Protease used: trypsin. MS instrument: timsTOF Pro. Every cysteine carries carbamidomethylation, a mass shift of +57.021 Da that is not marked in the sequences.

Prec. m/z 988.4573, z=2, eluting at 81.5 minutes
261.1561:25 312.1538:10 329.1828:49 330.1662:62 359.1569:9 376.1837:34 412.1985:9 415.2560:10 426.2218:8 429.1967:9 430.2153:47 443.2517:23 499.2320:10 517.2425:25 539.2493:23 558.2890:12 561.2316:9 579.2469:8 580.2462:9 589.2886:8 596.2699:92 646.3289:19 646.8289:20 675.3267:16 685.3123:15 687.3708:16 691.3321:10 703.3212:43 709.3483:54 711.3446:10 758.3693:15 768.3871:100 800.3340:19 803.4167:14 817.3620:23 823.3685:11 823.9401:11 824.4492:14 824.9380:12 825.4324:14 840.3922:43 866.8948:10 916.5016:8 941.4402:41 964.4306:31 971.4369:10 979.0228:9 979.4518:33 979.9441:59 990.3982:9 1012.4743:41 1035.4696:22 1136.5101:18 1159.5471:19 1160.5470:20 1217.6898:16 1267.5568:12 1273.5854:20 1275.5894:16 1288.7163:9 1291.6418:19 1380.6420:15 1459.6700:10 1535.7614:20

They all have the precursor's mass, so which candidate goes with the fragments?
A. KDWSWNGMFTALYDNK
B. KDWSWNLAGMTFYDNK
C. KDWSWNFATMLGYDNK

The answer is C, KDWSWNFATMLGYDNK.

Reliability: 0.99
Peak annotations: 261.1561 -> y2, 376.1837 -> y3, 539.2493 -> y4, 596.2699 -> y5, 709.3483 -> y6, 840.3922 -> y7, 941.4402 -> y8, 1012.4743 -> y9, 1159.5471 -> y10, 1273.5854 -> y11, 1459.6700 -> y12, 866.8948 -> y14^2+, 517.2425 -> b4, 703.3212 -> b5, 817.3620 -> b6, 964.4306 -> b7, 1035.4696 -> b8, 1136.5101 -> b9, 1267.5568 -> b10, 1380.6420 -> b11, 359.1569 -> y3-NH3, 579.2469 -> y5-NH3, 823.3685 -> y7-NH3, 412.1985 -> b3-H2O, 499.2320 -> b4-H2O, 685.3123 -> b5-H2O, 800.3340 -> b6-NH3, 675.3267 -> a5, 979.4518 -> parent-H2O^2+, 979.9441 -> parent-NH3^2+, 1160.5470 -> y10 13C